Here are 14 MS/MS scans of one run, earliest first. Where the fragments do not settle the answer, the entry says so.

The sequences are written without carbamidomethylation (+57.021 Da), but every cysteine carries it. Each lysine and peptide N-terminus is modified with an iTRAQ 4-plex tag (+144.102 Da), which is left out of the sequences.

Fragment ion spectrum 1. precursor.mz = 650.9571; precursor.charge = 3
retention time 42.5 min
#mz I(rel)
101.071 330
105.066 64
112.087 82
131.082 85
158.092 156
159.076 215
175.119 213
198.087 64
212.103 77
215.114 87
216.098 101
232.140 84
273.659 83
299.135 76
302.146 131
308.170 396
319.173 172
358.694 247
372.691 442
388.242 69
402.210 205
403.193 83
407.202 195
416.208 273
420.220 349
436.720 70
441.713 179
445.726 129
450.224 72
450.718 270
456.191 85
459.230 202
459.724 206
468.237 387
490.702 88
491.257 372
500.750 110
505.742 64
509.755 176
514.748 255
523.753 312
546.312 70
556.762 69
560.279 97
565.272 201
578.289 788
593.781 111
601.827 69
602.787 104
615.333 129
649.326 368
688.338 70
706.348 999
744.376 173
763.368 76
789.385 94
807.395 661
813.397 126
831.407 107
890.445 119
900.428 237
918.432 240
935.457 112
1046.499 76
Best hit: SRTGS(+79.97)ESSQTGASATSGR - very strong
Identified fragments: {"y1": 175.119, "y3": 319.173, "y4": 420.220, "y5": 491.257, "y6": 578.289, "y7": 649.326, "y8": 706.348, "y9": 807.395, "y10": 935.457, "b1": 232.140, "b2": 388.242, "b4": 546.312, "b4^2": 273.659, "y1-17": 158.092, "y2-17": 215.114, "y3-17": 302.146, "y4-18": 402.210, "y4-17": 403.193, "y6-18": 560.279, "y8-18": 688.338, "y9-18": 789.385, "y10-18^2": 459.230, "b5-98": 615.333, "b5-98^2": 308.170, "b6-98": 744.376, "b6-98^2": 372.691, "b7-98": 831.407, "b7-98^2": 416.208, "b7-18^2": 456.191, "b8-98": 918.432, "b8-98^2": 459.724, "b9-98": 1046.499, "b9-98^2": 523.753, "b11-98^2": 602.787, "internal TG-28": 131.082, "internal TG": 159.076, "internal SQ-18": 198.087, "internal SQ": 216.098, "imm Q": 101.071, "imm R-17": 112.087}

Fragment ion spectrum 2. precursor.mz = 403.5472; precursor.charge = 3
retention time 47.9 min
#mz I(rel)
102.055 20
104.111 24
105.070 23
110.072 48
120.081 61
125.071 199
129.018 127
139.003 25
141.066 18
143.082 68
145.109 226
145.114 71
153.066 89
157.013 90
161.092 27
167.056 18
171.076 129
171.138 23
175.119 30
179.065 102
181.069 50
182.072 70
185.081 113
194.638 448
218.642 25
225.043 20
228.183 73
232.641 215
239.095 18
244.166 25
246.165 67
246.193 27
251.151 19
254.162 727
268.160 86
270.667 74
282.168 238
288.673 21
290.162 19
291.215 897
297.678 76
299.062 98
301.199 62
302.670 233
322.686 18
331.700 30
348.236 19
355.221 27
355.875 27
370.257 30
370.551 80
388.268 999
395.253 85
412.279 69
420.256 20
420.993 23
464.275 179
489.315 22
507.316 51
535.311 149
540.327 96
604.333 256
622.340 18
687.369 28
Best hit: HLS(+79.97)ASTPK - very strong
Identified fragments: {"y1": 291.215, "y2": 388.268, "y2^2": 194.638, "y3": 489.315, "b1": 282.168, "b2": 395.253, "y2-18": 370.257, "b3-98": 464.275, "b3-98^2": 232.641, "b4-98": 535.311, "b4-98^2": 268.160, "b5-98": 622.340, "imm H": 110.072, "cleaved tag": 145.109}

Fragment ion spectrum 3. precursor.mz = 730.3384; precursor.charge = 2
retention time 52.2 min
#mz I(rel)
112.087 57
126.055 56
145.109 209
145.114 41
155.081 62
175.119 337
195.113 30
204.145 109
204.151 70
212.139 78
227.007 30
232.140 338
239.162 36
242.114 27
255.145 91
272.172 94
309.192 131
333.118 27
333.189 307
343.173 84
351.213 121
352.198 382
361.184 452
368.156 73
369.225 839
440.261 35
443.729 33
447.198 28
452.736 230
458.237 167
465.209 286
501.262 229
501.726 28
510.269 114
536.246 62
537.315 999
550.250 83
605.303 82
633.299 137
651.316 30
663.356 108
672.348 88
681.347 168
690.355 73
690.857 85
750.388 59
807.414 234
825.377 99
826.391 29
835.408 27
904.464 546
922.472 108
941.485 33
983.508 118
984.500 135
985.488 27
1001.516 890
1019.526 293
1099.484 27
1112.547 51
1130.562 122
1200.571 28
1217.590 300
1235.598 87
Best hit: SEPPGSGS(+79.97)PAPPR - strong
Identified fragments: {"y1": 175.119, "y2": 272.172, "y3": 369.225, "y4": 440.261, "y5": 537.315, "y10^2": 501.726, "y11": 1099.484, "y11^2": 550.250, "b1": 232.140, "b2": 361.184, "b3": 458.237, "y2-17": 255.145, "y3-18": 351.213, "y3-17": 352.198, "y7-98": 663.356, "y8-98": 750.388, "y9-98": 807.414, "y10-98": 904.464, "y10-98^2": 452.736, "y11-98": 1001.516, "y11-98^2": 501.262, "y12-98": 1130.562, "b2-18": 343.173, "a1": 204.145, "a2": 333.189, "prec-98^2": 681.347, "internal PG": 155.081, "internal PP": 195.113, "internal PGS": 242.114, "imm R-17": 112.087, "cleaved tag": 145.109}

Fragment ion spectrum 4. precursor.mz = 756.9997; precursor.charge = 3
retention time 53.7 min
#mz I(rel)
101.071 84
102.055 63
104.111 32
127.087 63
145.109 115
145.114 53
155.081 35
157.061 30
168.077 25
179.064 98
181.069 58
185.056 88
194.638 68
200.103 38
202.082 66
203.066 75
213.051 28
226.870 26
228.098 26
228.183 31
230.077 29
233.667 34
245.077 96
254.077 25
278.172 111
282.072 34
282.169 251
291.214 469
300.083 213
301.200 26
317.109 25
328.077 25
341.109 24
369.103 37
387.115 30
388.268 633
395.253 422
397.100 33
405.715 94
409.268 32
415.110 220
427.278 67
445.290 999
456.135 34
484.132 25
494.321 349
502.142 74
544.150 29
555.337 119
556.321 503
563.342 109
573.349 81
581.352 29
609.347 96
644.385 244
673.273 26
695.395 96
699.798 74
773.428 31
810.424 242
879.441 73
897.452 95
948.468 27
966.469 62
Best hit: HIVSNDSSDS(+79.97)DDEAQGPK - weak; HIVSNDSS(+79.97)DSDDEAQGPK - weak
The peaks do not settle the modification site.
Identified fragments, assuming the first: {"y1": 291.214, "y2": 388.268, "y2^2": 194.638, "y3": 445.290, "y4": 573.349, "y5": 644.385, "y6": 773.428, "b1": 282.169, "b2": 395.253, "b3": 494.321, "b4": 581.352, "b5": 695.395, "b6": 810.424, "b6^2": 405.715, "b7": 897.452, "y3-18": 427.278, "y4-18": 555.337, "y4-17": 556.321, "b4-18": 563.342, "b7-18": 879.441, "b8-18": 966.469, "b12-98^2": 699.798, "internal GP-28": 127.087, "internal GP": 155.081, "internal DS-18": 185.056, "internal AQ": 200.103, "internal SN": 202.082, "internal DS": 203.066, "internal ND": 230.077, "internal DE": 245.077, "internal SND": 317.109, "imm Q": 101.071, "imm E": 102.055, "cleaved tag": 145.109}

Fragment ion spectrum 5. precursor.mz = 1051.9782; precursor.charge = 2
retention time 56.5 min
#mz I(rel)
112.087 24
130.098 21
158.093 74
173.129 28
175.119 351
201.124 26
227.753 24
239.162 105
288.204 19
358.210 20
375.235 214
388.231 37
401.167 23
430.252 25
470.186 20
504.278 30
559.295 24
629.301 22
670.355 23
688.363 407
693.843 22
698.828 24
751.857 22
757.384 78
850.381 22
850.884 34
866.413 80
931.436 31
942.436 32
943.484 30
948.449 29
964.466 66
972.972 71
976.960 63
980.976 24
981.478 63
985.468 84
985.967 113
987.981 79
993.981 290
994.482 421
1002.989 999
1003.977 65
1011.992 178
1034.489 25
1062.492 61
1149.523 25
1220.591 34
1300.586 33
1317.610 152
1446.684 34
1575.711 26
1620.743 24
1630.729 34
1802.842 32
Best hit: ERESSTNNSVS(+79.97)PSESLR - very strong
Identified fragments: {"y1": 175.119, "y2": 288.204, "y3": 375.235, "y4": 504.278, "y6": 688.363, "b2": 430.252, "b3": 559.295, "b7": 948.449, "b8": 1062.492, "b9": 1149.523, "y1-17": 158.093, "y3-17": 358.210, "y6-18": 670.355, "y7-98": 757.384, "y9-98": 943.484, "y14-98": 1446.684, "y15-98": 1575.711, "y16-98^2": 866.413, "b4-17": 629.301, "b11-98": 1317.610, "b14-98": 1630.729, "prec-98^2": 1002.989, "internal SL-28": 173.129, "internal SL": 201.124, "internal PSES": 401.167, "imm R-17": 112.087}

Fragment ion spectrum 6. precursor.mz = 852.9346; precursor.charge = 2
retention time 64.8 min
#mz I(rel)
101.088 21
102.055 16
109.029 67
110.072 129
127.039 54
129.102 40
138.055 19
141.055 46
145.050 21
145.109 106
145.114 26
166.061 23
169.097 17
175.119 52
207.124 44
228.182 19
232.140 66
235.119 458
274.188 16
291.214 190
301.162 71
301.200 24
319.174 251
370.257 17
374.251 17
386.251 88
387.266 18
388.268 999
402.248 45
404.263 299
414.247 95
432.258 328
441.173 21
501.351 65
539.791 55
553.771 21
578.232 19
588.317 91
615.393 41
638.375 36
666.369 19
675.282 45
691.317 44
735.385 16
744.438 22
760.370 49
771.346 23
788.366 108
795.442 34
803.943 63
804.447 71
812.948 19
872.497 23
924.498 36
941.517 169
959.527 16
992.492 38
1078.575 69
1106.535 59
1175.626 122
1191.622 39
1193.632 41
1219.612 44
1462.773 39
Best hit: SSLPHS(+79.97)QENLPK - very strong
Identified fragments: {"y1": 291.214, "y2": 388.268, "y3": 501.351, "y4": 615.393, "y5": 744.438, "y6": 872.497, "b1": 232.140, "b2": 319.174, "b3": 432.258, "b5": 666.369, "y1-17": 274.188, "y2-18": 370.257, "y7-98": 941.517, "y8-98": 1078.575, "y8-98^2": 539.791, "y9-98": 1175.626, "y9-98^2": 588.317, "b2-18": 301.162, "b3-18": 414.247, "b6-98": 735.385, "b8-98": 992.492, "b9-98": 1106.535, "b9-98^2": 553.771, "b10-98": 1219.612, "a3": 404.263, "a5": 638.375, "prec-98^2": 803.943, "internal PH-28": 207.124, "internal PH": 235.119, "imm E": 102.055, "imm H": 110.072, "cleaved tag": 145.109, "prec-98^2+i": 804.447}

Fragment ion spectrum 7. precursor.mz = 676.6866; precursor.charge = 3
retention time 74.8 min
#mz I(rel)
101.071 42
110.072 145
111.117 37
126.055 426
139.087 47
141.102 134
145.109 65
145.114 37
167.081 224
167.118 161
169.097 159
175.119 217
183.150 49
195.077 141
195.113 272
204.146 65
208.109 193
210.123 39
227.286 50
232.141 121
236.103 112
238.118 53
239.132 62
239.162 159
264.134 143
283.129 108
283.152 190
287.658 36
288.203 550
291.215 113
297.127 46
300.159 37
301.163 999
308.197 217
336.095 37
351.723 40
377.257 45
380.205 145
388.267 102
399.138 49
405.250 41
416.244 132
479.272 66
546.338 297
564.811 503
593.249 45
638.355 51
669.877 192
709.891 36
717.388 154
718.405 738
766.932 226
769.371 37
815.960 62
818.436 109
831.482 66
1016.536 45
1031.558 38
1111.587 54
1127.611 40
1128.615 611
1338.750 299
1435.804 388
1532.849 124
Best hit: SS(+79.97)PPPPLPAEERPGTK - very strong
Identified fragments: {"y1": 291.215, "y4": 546.338, "y5^2": 351.723, "y6": 831.482, "y6^2": 416.244, "y8": 1031.558, "y9": 1128.615, "y9^2": 564.811, "y11": 1338.750, "y11^2": 669.877, "y12": 1435.804, "y12^2": 718.405, "y13": 1532.849, "y13^2": 766.932, "b1": 232.141, "b2": 399.138, "b4": 593.249, "y9-17": 1111.587, "y12-17^2": 709.891, "b2-98": 301.163, "a1": 204.146, "internal PA-28": 141.102, "internal PP-28": 167.118, "internal PA": 169.097, "internal PP": 195.113, "internal PPL": 308.197, "internal PPPL": 405.250, "cleaved tag": 145.109}

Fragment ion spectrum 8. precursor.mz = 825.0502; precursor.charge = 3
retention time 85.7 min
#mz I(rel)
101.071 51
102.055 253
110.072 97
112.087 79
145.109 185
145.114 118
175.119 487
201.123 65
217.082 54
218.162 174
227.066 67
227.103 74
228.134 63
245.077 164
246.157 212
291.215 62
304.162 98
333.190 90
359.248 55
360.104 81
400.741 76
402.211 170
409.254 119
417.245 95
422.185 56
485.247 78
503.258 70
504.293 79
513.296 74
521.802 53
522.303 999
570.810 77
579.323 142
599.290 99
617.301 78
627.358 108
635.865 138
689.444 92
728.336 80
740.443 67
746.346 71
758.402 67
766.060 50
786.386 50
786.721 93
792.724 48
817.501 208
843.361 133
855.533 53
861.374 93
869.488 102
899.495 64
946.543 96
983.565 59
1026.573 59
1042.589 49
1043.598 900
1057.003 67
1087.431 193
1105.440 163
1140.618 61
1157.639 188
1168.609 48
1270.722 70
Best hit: TSS(+79.97)TNEDEDLNPEQKIER - moderate; TSST(+79.97)NEDEDLNPEQKIER - very weak
The peaks do not settle the modification site.
Identified fragments, assuming the first: {"y1": 175.119, "y2": 304.162, "y3": 417.245, "y4": 689.444, "y5": 817.501, "y5^2": 409.254, "y6": 946.543, "y7": 1043.598, "y7^2": 522.303, "y8": 1157.639, "y8^2": 579.323, "y9": 1270.722, "y9^2": 635.865, "b1": 246.157, "b2": 333.190, "y5-17^2": 400.741, "y7-17": 1026.573, "y7-18^2": 513.296, "y8-17": 1140.618, "y8-17^2": 570.810, "y9-17^2": 627.358, "b3-98": 402.211, "b4-98": 503.258, "b5-98": 617.301, "b6-98": 746.346, "b7-98": 861.374, "b9-98": 1105.440, "a1": 218.162, "internal ED-28": 217.082, "internal ED-18": 227.066, "internal PE": 227.103, "internal LN": 228.134, "internal ED": 245.077, "internal DED": 360.104, "internal PEQKI": 740.443, "internal PEQKIE": 869.488, "imm Q": 101.071, "imm E": 102.055, "imm R-17": 112.087, "cleaved tag": 145.109}

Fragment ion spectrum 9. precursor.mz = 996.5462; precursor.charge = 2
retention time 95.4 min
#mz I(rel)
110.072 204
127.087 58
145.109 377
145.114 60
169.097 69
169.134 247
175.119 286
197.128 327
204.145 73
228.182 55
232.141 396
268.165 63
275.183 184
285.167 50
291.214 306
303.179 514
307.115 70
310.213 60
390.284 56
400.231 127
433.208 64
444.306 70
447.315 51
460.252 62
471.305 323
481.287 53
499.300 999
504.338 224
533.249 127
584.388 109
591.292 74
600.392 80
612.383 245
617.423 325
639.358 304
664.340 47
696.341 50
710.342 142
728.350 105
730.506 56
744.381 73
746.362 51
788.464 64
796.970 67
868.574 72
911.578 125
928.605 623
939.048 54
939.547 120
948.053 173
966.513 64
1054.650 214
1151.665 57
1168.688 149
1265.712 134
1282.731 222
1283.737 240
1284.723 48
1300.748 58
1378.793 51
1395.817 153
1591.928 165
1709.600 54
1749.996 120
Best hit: SAPVINNGS(+79.97)PTILGKR - very strong
Identified fragments: {"y1": 175.119, "y2": 447.315, "y3": 504.338, "y4": 617.423, "y5": 730.506, "y7": 928.605, "b1": 232.141, "b2": 303.179, "b3": 400.231, "b4": 499.300, "b5": 612.383, "y4-17": 600.392, "y7-17": 911.578, "y9-98": 1054.650, "y10-98": 1168.688, "y11-98": 1282.731, "y12-98": 1395.817, "y14-98": 1591.928, "b2-18": 285.167, "b4-18": 481.287, "b9-98": 966.513, "a1": 204.145, "a2": 275.183, "a4": 471.305, "a5": 584.388, "internal AP": 169.097, "internal PV-28": 169.134, "internal PV": 197.128, "internal APV": 268.165, "internal PVI": 310.213, "cleaved tag": 145.109, "y11-98+i": 1283.737}

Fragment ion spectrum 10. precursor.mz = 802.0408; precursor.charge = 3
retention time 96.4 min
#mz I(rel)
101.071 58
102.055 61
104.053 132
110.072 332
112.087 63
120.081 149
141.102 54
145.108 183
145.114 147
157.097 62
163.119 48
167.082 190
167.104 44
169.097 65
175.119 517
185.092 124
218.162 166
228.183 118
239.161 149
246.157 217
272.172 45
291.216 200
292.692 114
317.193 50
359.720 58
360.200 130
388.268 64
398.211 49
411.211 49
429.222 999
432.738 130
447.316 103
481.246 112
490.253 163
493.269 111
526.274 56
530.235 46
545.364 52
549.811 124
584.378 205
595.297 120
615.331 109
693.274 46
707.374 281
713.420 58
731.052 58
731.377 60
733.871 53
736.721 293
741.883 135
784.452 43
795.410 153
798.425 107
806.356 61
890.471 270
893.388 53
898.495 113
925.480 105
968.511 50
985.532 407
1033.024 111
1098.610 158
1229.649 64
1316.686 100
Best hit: TNS(+79.97)PSIS(+79.97)PSMLSNAEHKR - strong
Identified fragments: {"y1": 175.119, "y2": 447.316, "y3": 584.378, "y3^2": 292.692, "y4": 713.420, "y5": 784.452, "y6": 898.495, "y7": 985.532, "y7^2": 493.269, "y8": 1098.610, "y8^2": 549.811, "y9": 1229.649, "y9^2": 615.331, "y10": 1316.686, "y11^2": 707.374, "b1": 246.157, "b2": 360.200, "y7-17": 968.511, "y12-98^2": 741.883, "y13-98^2": 798.425, "y15-98^2": 890.471, "b3-98": 429.222, "b4-98": 526.274, "b5-18": 693.274, "b6-18": 806.356, "b7-98": 893.388, "a1": 218.162, "internal PS-28": 157.097, "internal PS-18": 167.082, "internal PS": 185.092, "imm E": 102.055, "imm M": 104.053, "imm H": 110.072, "imm R-17": 112.087, "cleaved tag": 145.108}

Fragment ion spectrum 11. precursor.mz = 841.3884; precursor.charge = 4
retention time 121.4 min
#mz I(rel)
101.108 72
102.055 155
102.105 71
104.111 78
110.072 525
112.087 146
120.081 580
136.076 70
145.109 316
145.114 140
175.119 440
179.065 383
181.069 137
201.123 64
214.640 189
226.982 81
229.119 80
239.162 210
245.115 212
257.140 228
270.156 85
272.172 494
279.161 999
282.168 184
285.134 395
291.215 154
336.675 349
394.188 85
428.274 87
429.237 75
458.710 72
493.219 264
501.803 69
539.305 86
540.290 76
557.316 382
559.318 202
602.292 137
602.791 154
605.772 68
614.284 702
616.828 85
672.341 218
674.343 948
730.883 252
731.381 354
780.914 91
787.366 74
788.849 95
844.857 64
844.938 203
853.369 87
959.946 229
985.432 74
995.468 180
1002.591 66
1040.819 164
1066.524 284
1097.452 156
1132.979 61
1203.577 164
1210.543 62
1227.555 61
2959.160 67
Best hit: HFSTLKDDDLVEFSDLES(+79.97)EDDERPR - very strong
Identified fragments: {"y1": 175.119, "y2": 272.172, "y3": 428.274, "y3^2": 214.640, "y4": 557.316, "y4^2": 279.161, "y5": 672.341, "y5^2": 336.675, "y6": 787.366, "y6^2": 394.188, "y7^2": 458.710, "b1": 282.168, "b2": 429.237, "b6": 1002.591, "b6^2": 501.803, "b7^2": 559.318, "b8^2": 616.828, "b9^2": 674.343, "b10^2": 730.883, "b12^2": 844.938, "y4-18": 539.305, "y4-17": 540.290, "y4-18^2": 270.156, "y8-98": 985.432, "y8-98^2": 493.219, "y10-98": 1227.555, "y10-98^2": 614.284, "y13-98^2": 788.849, "y14-98^2": 853.369, "internal DL-28": 201.123, "internal DL": 229.119, "imm E": 102.055, "imm H": 110.072, "imm R-17": 112.087, "imm F": 120.081, "cleaved tag": 145.109, "b10^2+i": 731.381}

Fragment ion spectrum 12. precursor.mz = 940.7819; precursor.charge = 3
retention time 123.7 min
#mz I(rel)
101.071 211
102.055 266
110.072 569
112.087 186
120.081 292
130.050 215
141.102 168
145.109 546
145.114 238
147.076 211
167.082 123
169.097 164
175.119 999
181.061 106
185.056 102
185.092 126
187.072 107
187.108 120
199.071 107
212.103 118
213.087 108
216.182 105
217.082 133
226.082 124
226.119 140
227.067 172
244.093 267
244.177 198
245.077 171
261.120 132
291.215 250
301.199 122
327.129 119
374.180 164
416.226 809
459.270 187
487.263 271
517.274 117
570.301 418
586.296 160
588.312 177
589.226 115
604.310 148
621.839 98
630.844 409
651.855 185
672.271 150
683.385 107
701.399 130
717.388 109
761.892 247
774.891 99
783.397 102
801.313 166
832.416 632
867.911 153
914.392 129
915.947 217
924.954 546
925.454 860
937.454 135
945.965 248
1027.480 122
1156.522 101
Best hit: VGDTSLDPNDFDFTVTGRGSPS(+79.97)RR - weak; VGDTSLDPNDFDFTVTGRGS(+79.97)PSRR - very weak; VGDTSLDPNDFDFT(+79.97)VTGRGSPSRR - very weak; VGDTSLDPNDFDFTVT(+79.97)GRGSPSRR - very weak
The peaks do not settle the modification site.
Identified fragments, assuming the first: {"y1": 175.119, "b1": 244.177, "b2": 301.199, "b3": 416.226, "b4": 517.274, "b5": 604.310, "b6": 717.388, "b7": 832.416, "y12-98^2": 651.855, "y17-98^2": 945.965, "b5-18": 586.296, "a1": 216.182, "internal DPN": 327.129, "internal PNDFD": 589.226, "imm R-17": 112.087, "imm F": 120.081, "cleaved tag": 145.109}

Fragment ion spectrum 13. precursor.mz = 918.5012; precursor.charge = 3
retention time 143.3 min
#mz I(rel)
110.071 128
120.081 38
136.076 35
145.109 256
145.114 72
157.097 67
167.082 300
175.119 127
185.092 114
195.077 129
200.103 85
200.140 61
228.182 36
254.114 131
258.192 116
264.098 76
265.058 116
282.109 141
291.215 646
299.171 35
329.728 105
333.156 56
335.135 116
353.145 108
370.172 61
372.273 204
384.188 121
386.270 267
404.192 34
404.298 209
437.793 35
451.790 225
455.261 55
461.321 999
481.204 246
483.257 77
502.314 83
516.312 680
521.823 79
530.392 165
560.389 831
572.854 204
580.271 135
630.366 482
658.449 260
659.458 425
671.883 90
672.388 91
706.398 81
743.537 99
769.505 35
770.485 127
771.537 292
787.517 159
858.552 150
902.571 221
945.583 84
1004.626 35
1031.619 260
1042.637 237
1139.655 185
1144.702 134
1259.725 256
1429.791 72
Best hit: LKQLMELDT(+79.97)SPSPSAQVVGLK - weak; LKQLMELDTS(+79.97)PSPSAQVVGLK - very weak; LKQLMELDTSPS(+79.97)PSAQVVGLK - very weak
The peaks do not settle the modification site.
Identified fragments, assuming the first: {"y1": 291.215, "y2": 404.298, "y3": 461.321, "y4": 560.389, "y5": 659.458, "y6": 787.517, "y7": 858.552, "y8": 945.583, "y9": 1042.637, "y9^2": 521.823, "b1": 258.192, "b2": 530.392, "b3": 658.449, "b3^2": 329.728, "b4": 771.537, "b4^2": 386.270, "b5": 902.571, "b5^2": 451.790, "b6": 1031.619, "b6^2": 516.312, "b7": 1144.702, "b7^2": 572.854, "b8": 1259.725, "b8^2": 630.366, "y6-17": 770.485, "b9-98^2": 671.883, "b10-98": 1429.791, "a4": 743.537, "internal VG": 157.097, "internal SP-18": 167.082, "internal SP": 185.092, "internal AQ": 200.103, "internal AQV": 299.171, "internal PSAQ": 384.188, "internal PSAQV": 483.257, "cleaved tag": 145.109, "b9-98^2+i": 672.388}

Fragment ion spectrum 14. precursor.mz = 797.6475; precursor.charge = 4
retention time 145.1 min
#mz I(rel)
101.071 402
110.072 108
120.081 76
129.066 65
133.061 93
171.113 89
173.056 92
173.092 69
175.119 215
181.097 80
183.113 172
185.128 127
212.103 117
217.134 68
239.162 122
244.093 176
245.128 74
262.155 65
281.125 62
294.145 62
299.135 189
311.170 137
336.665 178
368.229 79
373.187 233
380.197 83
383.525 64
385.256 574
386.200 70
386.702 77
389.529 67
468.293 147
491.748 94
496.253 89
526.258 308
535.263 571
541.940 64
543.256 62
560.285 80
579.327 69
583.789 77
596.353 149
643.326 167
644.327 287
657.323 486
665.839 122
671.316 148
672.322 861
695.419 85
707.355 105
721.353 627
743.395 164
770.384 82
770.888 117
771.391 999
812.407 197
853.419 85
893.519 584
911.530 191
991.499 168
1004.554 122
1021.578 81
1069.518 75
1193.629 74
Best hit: FGGEHVPNSPFQVTALAGDQPTVQT(+79.97)PLR - very strong
Identified fragments: {"y1": 175.119, "y3": 385.256, "y8": 991.499, "y8^2": 496.253, "y9^2": 560.285, "b4": 535.263, "b5": 672.322, "b5^2": 336.665, "b6": 771.391, "b6^2": 386.200, "b8^2": 491.748, "b9": 1069.518, "b10^2": 583.789, "b11^2": 657.323, "b12^2": 721.353, "b13^2": 770.888, "y3-17": 368.229, "y4-98": 468.293, "y5-98": 596.353, "y6-98": 695.419, "y8-98": 893.519, "y9-98": 1021.578, "y11-98": 1193.629, "b9-18^2": 526.258, "b14-18^2": 812.407, "a5": 644.327, "a6": 743.395, "internal AG": 129.066, "internal GD": 173.056, "internal TA": 173.092, "internal AL": 185.128, "internal PN": 212.103, "internal PF-28": 217.134, "internal DQ": 244.093, "internal PF": 245.128, "internal PNS-18": 281.125, "internal PNS": 299.135, "internal VPN": 311.170, "internal PFQ": 373.187, "internal PNSPF": 543.256, "internal PNSPFQ": 671.316, "imm Q": 101.071, "imm H": 110.072, "imm F": 120.081}

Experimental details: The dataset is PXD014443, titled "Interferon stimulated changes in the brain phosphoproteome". Sample from Mus musculus. The sample: material: primary astrocytes; extract: singly phosphorylated peptides; fraction: 2. The digest was prepared with trypsin. Measurements were performed with Q Exactive as the instrument.